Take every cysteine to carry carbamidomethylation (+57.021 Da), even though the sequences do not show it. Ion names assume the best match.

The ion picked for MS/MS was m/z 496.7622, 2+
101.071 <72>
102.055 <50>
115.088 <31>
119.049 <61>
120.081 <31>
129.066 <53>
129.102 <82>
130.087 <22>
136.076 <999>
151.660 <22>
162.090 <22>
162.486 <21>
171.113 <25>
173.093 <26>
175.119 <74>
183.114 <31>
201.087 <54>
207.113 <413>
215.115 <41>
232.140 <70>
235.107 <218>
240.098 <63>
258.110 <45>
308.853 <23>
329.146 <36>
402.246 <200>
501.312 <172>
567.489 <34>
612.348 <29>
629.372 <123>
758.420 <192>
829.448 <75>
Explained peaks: 175.12 = y1 +R, 232.14 = y2 +G, 402.25 = y4 +GL, 501.31 = y5 +V, 629.37 = y6 +Q, 758.42 = y7 +E, 829.45 = y8 +A, 235.11 = b2 +YA, 215.12 = y2-NH3, 612.35 = y6-NH3, 207.11 = a2, 171.11 = int(GL), 173.09 = int(AE-CO), 201.09 = int(AE), 240.10 = int(EQ-H2O), 258.11 = int(EQ), 329.15 = int(AEQ), 101.07 = imm Q, 102.06 = imm E, 136.08 = imm Y
Candidates: {"YAEQVGLGR": 0.99}
Mods: none
Chemical formula: C43H69N13O14
Monoisotopic mass: 991.5087 Da
Matched intensity: 87%
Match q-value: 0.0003
Source protein: DUF2950 domain-containing protein (H16_B2075, Q0JZG7)
Order not shown by the fragments: G6-L7

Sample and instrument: Organism of origin: Cupriavidus necator H16. Sample conditions: strain: Re2058/pCB113 (derived from H16); material: promoter pull-down eluate from crude protein extract; medium: mineral salts medium with canola oil and urea; treatment: promoter DNA pull-down. For digestion, trypsin was used. The measurements were made on Q Exactive HF. The peak lists were processed by MaxQuant, which moves fragments of known charge to their 1+ m/z.